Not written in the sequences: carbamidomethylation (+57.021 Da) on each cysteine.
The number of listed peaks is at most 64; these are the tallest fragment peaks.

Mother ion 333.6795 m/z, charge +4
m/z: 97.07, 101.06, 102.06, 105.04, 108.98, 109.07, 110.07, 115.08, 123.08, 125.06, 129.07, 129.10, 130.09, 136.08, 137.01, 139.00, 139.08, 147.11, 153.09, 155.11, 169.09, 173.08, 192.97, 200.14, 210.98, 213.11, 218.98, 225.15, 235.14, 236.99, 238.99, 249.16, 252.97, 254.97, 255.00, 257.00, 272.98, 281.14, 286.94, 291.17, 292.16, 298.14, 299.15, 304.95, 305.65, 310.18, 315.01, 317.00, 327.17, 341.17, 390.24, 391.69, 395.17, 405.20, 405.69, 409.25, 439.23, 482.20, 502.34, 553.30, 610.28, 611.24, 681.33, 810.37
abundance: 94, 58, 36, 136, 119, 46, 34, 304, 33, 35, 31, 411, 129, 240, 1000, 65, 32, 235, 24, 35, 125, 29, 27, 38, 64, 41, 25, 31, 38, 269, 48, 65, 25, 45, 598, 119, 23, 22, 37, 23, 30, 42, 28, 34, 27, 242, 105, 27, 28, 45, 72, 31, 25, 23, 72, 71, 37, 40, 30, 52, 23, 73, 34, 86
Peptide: AKTDHGAEIVYK 99%
Theoretical neutral mass: 1330.6881 Da
Error: +0.6 ppm
Bond coverage: 7 of 11
Observed mass: 1330.689 Da
Stretches of unproven order: A1-K2, T3-G6
Annotated peaks: y(1) = 147.11 | y(2) = 310.18 | y(3) = 409.25 | b(2) = 200.14 | b(6)^2 = 305.65 | b(7) = 681.33 | b(7)^2 = 341.17 | b(8) = 810.37 | b(8)^2 = 405.69 | y(1)-18 = 129.10 | y(1)-17 = 130.09 | y(2)-18 = 292.16 | int. HGAE = 395.17 | imm(E) = 102.06 | imm(H) = 110.07 | imm(Y) = 136.08

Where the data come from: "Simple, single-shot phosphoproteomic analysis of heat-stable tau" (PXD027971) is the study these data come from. The study's record names Macaca mulatta and Rattus norvegicus. Enzyme: trypsin. Spectra from Q Exactive.